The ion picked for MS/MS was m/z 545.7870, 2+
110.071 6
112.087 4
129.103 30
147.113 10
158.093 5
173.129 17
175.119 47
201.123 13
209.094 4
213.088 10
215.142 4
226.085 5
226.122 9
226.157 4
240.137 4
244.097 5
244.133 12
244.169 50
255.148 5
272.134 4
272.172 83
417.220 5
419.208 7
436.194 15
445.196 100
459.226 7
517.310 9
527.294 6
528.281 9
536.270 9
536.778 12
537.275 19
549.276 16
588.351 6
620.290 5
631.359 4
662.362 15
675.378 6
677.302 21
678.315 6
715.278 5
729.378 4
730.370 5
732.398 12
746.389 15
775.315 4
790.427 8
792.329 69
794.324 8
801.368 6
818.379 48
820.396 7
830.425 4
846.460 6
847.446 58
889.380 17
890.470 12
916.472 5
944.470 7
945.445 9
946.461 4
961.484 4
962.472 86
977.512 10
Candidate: KN(deam)GQLLC(cam)TR - almost certain
PTMs: deamidation on N2 and carbamidomethylation on C7
Elemental formula: C44H79N15O15S
Mass error: -0.6 ppm
Explained intensity: 32%
Cleavages seen: 7 of 8
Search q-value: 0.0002
From protein: SPINK5 protein (SPINK5, A6QQG1)
Precursor neutral mass: 1089.559 Da
Order not shown by the fragments: C7-T8
Peak assignments: y1 (175.119), y3 (436.194), y4 (549.276), y5 (662.362), y6 (790.427), y7 (847.446), y8 (962.472), b2 (244.133), b8 (916.472), y1-NH3 (158.093), y7-NH3 (830.425), y8-H2O (944.470), y8-NH3 (945.445), b2-H2O (226.122), precursor-H2O²⁺ (536.778), precursor-NH3²⁺ (537.275), imm R-NH3 (112.087)

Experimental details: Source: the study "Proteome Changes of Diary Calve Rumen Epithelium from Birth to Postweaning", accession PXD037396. In terms of species, the sample is from Bos taurus. The sample: strain: Holstein; material: rumen epithelium. The digest was prepared with trypsin. Peptides were fragmented with HCD and the spectra were recorded on Q Exactive HF.